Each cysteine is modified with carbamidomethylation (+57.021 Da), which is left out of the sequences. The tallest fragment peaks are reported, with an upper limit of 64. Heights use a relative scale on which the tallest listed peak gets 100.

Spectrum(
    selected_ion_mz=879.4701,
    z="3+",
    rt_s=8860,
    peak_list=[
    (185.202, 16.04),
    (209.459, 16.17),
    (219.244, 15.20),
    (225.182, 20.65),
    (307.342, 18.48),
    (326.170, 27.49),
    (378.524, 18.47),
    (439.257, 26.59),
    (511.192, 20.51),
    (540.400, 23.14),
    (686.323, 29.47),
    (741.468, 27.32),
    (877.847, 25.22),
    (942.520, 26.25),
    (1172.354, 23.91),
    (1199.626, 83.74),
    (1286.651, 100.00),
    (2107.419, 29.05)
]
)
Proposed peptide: (pyro)-QITIIDSPCLIISPCNSPTALALR (confidence 0.90)
Modifications: cyclisation to pyroglutamate on the N-terminus
Chemical formula: C115H194N30O36S2
Mass error: +6.5 ppm
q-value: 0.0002
Organism: Mus musculus
Measured neutral mass: 2635.388 Da
Order not shown by the fragments: Q1-T3, I5-I12, P14-C15, N16-S17, P18-R24
Peaks accounted for: 326.170: b3 | 439.257: b4 | 741.468: y7 | 942.520: y9 | 1199.626: y11 | 1286.651: y12

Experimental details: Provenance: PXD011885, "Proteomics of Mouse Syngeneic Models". Species of origin: Mus musculus. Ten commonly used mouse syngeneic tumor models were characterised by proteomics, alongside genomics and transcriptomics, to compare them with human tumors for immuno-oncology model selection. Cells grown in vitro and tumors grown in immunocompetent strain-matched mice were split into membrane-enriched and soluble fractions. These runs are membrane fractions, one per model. Experimental condition: strain: F9; tumor type: teratocarcinoma; extract: membrane-enriched fraction. The sample was digested using trypsin. Mass spectrometer Q Exactive, fragmentation HCD.